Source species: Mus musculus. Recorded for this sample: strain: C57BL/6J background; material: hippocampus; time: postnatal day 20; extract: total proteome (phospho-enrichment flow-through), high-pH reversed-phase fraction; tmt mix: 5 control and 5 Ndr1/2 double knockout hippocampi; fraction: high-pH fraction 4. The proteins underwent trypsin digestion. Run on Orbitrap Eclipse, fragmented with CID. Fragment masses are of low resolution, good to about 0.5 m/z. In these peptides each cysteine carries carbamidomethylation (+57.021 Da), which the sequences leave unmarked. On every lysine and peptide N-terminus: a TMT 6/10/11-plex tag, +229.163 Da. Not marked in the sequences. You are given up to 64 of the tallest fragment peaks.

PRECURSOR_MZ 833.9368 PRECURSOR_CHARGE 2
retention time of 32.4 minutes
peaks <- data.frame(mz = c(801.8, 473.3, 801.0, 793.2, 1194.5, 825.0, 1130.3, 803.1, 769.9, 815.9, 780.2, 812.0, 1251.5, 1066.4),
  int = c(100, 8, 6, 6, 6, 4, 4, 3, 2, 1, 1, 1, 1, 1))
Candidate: SVNCGTM[+15.9949]AQPK
Certainty: 0.90
Elemental formula: C63[13C]8H121N17[15N]2O22S2
Calculated monoisotopic mass: 1665.8584 Da
Precursor mass error: +0.4 ppm
Share of listed intensity explained: 13%
Backbone bonds with an ion: 2 of 10
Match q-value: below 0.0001
Organism: Mus musculus
Annotated peaks: y2 at 473.3; b9 at 1194.5; precursor-H2O++ at 825.0; b8 at 1066.4